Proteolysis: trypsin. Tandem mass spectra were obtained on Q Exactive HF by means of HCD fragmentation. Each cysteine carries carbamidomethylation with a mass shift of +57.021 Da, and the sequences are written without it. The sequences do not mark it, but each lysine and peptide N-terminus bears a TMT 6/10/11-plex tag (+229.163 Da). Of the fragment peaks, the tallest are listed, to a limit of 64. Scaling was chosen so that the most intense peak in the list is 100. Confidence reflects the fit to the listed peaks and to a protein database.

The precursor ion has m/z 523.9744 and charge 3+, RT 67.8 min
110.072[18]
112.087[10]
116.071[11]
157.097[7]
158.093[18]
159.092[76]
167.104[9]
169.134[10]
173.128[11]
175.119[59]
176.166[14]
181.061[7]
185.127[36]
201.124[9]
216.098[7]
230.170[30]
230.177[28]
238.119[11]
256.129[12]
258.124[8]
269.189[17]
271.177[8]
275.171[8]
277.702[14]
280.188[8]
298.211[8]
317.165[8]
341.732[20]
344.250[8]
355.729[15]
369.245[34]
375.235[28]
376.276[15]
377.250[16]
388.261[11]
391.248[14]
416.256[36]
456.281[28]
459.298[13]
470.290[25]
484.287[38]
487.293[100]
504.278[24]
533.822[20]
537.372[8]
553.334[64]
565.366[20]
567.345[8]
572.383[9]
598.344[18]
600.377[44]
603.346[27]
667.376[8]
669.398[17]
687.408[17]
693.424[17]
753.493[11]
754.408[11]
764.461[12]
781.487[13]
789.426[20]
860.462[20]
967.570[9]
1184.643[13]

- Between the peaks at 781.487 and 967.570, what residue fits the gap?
  They sit 186.083 apart, and that matches tryptophan (W) (residue mass 186.079).

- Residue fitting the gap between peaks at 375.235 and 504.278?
  Here the gap is 129.043, a match for glutamate (E) with its residue mass of 129.043.

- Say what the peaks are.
  y1 +R at 175.119; y3 +SL at 375.235; y4 +E at 504.278; y5 +V at 603.346; y6 +W at 789.426; y7 +A at 860.462; y10 +PVQ at 1184.643; b4++ at 355.729; b5 +A at 781.487; b5++ at 391.248; b6 +W at 967.570; b6++ at 484.287; b7++ +V at 533.822; b8++ +E at 598.344; y1-NH3 at 158.093; y2-NH3 at 271.177; b3-NH3 at 565.366; b4-NH3 at 693.424; b5-NH3 at 764.461; a5 at 753.493; R-NH3 immonium at 112.087; W immonium at 159.092; whole tag at 230.170

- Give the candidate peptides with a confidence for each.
  RPVQAWVESLR, very high, 99%